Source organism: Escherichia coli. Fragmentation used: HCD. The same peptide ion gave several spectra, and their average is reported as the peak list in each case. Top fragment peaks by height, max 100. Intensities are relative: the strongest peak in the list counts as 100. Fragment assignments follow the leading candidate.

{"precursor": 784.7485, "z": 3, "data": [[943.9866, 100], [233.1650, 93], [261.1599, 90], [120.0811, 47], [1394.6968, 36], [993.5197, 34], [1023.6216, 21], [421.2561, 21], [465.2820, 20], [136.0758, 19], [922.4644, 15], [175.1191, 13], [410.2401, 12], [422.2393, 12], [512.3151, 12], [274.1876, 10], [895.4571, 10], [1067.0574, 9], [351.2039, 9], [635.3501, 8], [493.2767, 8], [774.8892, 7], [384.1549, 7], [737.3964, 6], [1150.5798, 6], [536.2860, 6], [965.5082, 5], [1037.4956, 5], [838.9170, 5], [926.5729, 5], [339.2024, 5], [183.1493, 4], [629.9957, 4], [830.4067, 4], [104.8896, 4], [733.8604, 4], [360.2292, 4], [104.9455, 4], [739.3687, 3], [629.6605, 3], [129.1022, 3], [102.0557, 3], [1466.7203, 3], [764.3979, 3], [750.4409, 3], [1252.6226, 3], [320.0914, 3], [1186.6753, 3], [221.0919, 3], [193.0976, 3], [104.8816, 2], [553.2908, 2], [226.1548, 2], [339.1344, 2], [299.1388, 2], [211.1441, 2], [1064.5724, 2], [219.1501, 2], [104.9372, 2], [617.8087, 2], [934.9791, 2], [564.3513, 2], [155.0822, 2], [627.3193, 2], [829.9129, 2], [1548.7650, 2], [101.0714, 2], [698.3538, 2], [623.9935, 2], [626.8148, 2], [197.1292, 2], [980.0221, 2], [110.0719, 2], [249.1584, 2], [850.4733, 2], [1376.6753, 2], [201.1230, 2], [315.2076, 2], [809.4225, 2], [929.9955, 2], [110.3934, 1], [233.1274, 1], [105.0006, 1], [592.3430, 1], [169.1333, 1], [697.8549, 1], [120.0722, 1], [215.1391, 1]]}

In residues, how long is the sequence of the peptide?
Residue count: 20.

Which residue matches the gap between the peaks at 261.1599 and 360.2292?
A gap of 99.0693 fits valine (V), residue mass 99.0684.

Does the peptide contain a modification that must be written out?
Yes, it carries trimethylation on A7 and oxidation on M8.

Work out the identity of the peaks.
{"a2": 233.1650, "b2": 261.1599, "F immonium": 120.0811, "y12": 1394.6968, "y3": 421.2561, "y8": 922.4644, "y1": 175.1191, "y2": 274.1876, "y5": 635.3501, "y10": 1150.5798, "y4": 536.2860, "y9": 1037.4956, "internal PLQ": 339.2024, "internal PL-CO": 183.1493, "b3": 360.2292, "E immonium": 102.0557, "y6": 764.3979, "internal PL": 211.1441, "Q immonium": 101.0714, "internal VP": 197.1292, "y12-H2O": 1376.6753, "internal VP-CO": 169.1333, "y12++": 697.8549}

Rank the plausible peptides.
LFVPLQA(me3)M(ox)PFIDGTEVDFVR, 98%

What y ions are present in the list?
y1, y2, y3, y4, y5, y6, y8, y9, y10 and y12.

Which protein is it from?
Iron-sulfur cluster assembly protein SufA (sufA, P77667), residues 77 to 96.

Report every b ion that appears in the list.
b2 and b3.